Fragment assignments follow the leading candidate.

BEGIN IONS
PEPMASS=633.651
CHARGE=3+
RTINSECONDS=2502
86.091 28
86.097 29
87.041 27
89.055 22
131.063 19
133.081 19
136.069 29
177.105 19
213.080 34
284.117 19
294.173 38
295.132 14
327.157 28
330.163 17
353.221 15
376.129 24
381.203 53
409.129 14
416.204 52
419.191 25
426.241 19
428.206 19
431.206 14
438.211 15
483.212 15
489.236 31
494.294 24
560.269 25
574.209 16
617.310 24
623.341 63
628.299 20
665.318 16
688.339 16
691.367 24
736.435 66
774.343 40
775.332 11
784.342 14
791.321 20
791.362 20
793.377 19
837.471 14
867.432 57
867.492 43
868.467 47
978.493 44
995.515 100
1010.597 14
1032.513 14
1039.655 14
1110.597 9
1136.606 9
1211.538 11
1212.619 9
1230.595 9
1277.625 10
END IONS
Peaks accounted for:
494.29,y4
623.34,y5 +E
736.44,y6 +I
995.52,y8 +QM
628.30,b6
791.36,b7 +Y
1032.51,b9 +LQ
978.49,y8-17
489.24,int(PDYL)
86.10,imm(L/I)
Candidate sequences:
* [+57.0215]-SSIAPDYLQMIELSFK	0.25
Precursor neutral mass: 1897.931 Da

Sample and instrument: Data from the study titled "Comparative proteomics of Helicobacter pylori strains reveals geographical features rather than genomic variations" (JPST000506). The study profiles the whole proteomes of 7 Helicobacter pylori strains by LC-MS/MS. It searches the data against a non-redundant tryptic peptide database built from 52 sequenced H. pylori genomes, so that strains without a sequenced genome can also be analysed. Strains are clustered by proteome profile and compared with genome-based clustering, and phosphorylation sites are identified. Sample details: organism: Helicobacter pylori. Enzymatic digestion was performed using trypsin.